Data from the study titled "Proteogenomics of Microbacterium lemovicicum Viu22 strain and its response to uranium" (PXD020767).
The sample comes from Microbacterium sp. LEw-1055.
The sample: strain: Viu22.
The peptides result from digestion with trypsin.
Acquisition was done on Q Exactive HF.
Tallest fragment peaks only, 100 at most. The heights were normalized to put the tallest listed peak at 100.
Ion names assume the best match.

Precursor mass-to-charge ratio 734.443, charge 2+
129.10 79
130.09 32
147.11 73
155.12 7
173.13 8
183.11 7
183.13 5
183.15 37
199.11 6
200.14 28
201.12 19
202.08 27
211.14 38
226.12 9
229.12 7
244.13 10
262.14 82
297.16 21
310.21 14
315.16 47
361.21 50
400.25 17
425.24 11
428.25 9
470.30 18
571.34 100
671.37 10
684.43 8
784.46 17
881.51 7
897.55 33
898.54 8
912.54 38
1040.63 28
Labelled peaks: 147.11 y1 +K, 262.14 y2 +D, 361.21 y3 +V, 571.34 y5 +PI, 684.43 y6 +L, 912.54 y8 +DL, 1040.63 y9 +K, 201.12 b2 +IS, 315.16 b3 +N, 428.25 b4 +I, 671.37 b6 +KD, 784.46 b7 +L, 129.10 y1-18, 130.09 y1-17, 244.13 y2-18, 183.11 b2-18, 297.16 b3-18, 173.13 a2, 400.25 a4, 183.15 int. LP-28, 202.08 int. SN, 211.14 int. LP, 229.12 int. DL, 310.21 int. PIV, 425.24 int. PIVD, 470.30 int. IKDL
Ranking:
* ISNIKDLLPIVDK	high, 99%
Mods: none
Calculated monoisotopic mass: 1466.8708 Da
Intensity explained: 89%
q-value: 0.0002
Precursor neutral mass: 1466.871 Da
Residues whose order the peaks leave open: I1-S2, P9-I10